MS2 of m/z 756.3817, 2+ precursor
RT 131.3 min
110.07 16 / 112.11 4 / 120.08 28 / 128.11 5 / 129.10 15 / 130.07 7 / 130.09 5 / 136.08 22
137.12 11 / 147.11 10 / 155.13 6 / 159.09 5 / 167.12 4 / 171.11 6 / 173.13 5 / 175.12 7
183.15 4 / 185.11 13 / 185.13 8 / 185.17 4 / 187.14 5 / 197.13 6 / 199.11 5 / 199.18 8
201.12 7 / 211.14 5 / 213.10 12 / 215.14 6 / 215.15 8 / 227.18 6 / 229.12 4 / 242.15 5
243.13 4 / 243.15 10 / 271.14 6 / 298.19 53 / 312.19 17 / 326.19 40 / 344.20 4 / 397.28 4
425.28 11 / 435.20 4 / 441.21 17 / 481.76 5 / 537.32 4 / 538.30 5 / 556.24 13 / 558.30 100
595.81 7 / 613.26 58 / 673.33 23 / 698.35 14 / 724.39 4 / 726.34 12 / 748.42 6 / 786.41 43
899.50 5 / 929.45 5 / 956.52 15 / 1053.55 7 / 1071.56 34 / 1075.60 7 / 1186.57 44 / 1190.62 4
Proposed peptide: (+26)-LWDDGIIDPANTR
Confidence: 90%
Modifications: an acetaldehyde adduct on the N-terminus; Theoretical neutral mass: 1510.7416 Da; Error: +4.8 ppm; Explained intensity: 58%; Cleavages seen: 8 of 12; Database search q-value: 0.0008; Observed mass: 1510.749 Da; Residues the ladder does not order: L1-W2, P9-T12
Ions assigned: 112.11: a1, 159.09: imm(W), 171.11: internal-GI, 175.12: y1, 199.18: internal-II-CO, 201.12: internal-ID-CO, 227.18: internal-II, 229.12: internal-ID, 298.19: a2, 326.19: b2, 441.21: b3, 556.24: b4, 558.30: y5, 613.26: b5, 673.33: y6, 698.35: a6, 726.34: b6, 786.41: y7, 899.50: y8, 956.52: y9, 1186.57: y11

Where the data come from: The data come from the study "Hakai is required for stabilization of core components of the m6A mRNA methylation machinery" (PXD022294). Species: Drosophila melanogaster. Experimental condition: strain: S2R+; material: cells; silac mix: Hakai knockdown (heavy) vs lacZ control knockdown (light), forward. Protease for the digest: trypsin. Recorded with HCD fragmentation (instrument: Q Exactive Plus).